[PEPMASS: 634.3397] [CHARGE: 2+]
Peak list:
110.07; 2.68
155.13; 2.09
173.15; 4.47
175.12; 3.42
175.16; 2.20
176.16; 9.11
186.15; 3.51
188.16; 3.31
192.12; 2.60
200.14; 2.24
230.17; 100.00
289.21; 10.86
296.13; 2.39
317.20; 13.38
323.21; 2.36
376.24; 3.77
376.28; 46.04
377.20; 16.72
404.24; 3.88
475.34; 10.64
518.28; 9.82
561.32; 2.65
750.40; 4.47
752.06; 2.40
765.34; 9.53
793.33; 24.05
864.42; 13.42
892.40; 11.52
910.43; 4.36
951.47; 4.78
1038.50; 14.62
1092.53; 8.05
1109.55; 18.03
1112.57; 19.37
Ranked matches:
1. [TMT6plex]-SSNDC[Carbamidomethyl]VK[TMT6plex]: 95%
Modifications: a TMT 6/10/11-plex tag on the N-terminus, carbamidomethylation on C5 and a TMT 6/10/11-plex tag on K7
Theoretical neutral mass: 1266.6644 Da
Mass error: +0.4 ppm
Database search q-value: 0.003
Protein: Focal adhesion kinase 1 (PTK2, Q05397)
Organism: Homo sapiens
Measured neutral mass: 1266.665 Da
Order not fixed by the main ion series: D4-C5
Marked peaks: {"y1": 376.28, "y2": 475.34, "y4": 750.40, "y6": 951.47, "b1": 317.20, "b2": 404.24, "b3": 518.28, "b5": 793.33, "b6": 892.40, "a1": 289.21, "a2": 376.24, "a5": 765.34, "cleaved tag": 230.17}

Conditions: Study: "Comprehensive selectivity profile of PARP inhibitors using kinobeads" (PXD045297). Organism: Homo sapiens. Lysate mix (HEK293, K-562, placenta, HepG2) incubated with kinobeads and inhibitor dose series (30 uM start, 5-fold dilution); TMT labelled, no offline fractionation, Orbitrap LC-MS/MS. Recorded for this sample: material: lysate mix of HEK293, K-562, HepG2 cells and placenta; method: kinobeads pull-down, TMT labelled. Peptides were generated by digestion with trypsin.